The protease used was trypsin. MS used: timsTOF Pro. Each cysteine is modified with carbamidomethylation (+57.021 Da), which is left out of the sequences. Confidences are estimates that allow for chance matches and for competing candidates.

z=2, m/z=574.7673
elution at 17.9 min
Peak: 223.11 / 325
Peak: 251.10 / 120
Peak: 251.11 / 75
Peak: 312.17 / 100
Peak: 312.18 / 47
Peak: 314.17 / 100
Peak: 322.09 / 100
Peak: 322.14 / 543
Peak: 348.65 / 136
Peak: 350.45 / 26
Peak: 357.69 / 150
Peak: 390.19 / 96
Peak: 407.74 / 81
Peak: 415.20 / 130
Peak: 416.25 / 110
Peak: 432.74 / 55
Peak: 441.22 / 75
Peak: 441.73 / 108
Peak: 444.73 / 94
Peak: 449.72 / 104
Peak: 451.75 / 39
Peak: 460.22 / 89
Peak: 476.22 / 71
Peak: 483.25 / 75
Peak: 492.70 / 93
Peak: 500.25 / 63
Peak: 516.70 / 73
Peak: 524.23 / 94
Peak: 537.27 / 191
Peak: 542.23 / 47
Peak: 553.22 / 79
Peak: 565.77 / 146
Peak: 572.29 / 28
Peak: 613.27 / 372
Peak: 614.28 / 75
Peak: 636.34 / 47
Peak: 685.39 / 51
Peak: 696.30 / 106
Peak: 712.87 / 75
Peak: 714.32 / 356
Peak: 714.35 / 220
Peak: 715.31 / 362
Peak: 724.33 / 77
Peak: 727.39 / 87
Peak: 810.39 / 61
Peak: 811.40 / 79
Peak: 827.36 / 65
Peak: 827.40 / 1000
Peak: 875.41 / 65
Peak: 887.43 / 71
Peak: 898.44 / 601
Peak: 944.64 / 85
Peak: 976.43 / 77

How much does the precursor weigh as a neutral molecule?
Result 1147.520 Da; calc: (m/z − 1.00728) × 2.

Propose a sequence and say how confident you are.
SYALTADDHR, very strong

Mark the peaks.
223.11 a2+
251.10 b2+
322.14 b3+
348.65 y6-H2O++
441.22 y8-NH3++
449.72 y8++
524.23 y4-H2O+
542.23 y4+
565.77 precursor-H2O++
613.27 y5+
696.30 y6-H2O+
714.32 y6+
827.40 y7+
898.44 y8+

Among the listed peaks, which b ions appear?
b2 and b3.